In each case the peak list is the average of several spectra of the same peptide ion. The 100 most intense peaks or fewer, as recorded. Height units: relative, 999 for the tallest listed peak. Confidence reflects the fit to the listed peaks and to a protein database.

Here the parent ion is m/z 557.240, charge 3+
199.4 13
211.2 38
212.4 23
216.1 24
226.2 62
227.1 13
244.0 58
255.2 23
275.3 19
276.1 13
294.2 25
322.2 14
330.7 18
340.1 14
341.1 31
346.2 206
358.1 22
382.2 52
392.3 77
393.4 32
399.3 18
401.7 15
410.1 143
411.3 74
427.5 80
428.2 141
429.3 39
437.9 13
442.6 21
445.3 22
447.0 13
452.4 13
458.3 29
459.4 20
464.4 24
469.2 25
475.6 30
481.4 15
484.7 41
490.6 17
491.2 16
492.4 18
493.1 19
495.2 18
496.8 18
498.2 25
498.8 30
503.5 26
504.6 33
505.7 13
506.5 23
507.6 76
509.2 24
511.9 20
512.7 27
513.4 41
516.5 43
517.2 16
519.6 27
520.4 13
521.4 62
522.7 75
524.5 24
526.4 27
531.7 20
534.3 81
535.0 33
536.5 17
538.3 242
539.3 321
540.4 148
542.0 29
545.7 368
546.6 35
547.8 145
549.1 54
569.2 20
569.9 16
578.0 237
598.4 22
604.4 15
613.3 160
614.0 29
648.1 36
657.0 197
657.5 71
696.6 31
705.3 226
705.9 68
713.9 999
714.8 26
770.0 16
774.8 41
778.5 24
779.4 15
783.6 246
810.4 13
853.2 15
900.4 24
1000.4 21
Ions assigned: y4 at 428.2; y8^2 at 427.5; y9^2 +D at 484.7; y11^2 +GE at 578.0; y13^2 +SA at 657.0; y14^2 +N at 713.9; y15^2 +E at 778.5; b2 +NE at 244.0; b3 +N at 358.1; b4 +S at 445.3; y4-H2O at 410.1; y14-NH3^2 or y14-H2O^2 at 705.3; y4 M+1 at 429.3
Sequence: NENSAGEDNHSSPPSK
ID confidence: 99%
Explained intensity: 35%
Cleavages seen: 8 of 15
Species: Schizosaccharomyces pombe

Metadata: Taxon: Schizosaccharomyces pombe. The peptide ions were fragmented by CID. Low-resolution MS/MS; allow 0.5 m/z on fragment masses.